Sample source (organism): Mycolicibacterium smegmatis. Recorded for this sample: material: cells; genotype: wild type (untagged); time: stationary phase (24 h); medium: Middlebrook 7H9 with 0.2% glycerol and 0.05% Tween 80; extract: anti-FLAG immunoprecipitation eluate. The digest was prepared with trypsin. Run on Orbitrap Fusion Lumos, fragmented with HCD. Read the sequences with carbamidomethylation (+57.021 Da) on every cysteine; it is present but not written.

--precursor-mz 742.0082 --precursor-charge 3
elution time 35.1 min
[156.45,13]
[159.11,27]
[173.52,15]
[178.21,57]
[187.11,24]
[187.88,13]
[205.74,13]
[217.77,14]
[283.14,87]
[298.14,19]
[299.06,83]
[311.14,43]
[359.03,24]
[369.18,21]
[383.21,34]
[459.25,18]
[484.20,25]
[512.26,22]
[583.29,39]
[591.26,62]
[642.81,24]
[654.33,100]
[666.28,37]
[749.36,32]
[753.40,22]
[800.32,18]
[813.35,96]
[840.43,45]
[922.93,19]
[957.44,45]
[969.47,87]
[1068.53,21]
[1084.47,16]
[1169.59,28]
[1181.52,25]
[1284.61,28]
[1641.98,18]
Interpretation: FYAGCQNVDTVESVAAEHAR (confident)
Precursor mass error: +0.6 ppm
Matched intensity: 54%
Bond coverage: 12 of 19
Protein: Serine hydroxymethyltransferase (glyA, A0R2V7)
Organism: Mycolicibacterium smegmatis
Precursor neutral mass: 2223.003 Da
Marked peaks:
m/z 654.33: y6
m/z 969.47: y9
m/z 283.14: a2
m/z 840.43: y8
m/z 957.44: y18++
m/z 311.14: b2
m/z 583.29: y5
m/z 383.21: y3
m/z 749.36: y14++
m/z 1169.59: y11
m/z 1284.61: y12
m/z 159.11: internal SV-CO
m/z 642.81: y12++
m/z 187.11: internal SV
m/z 753.40: y7
m/z 512.26: y4
m/z 1068.53: y10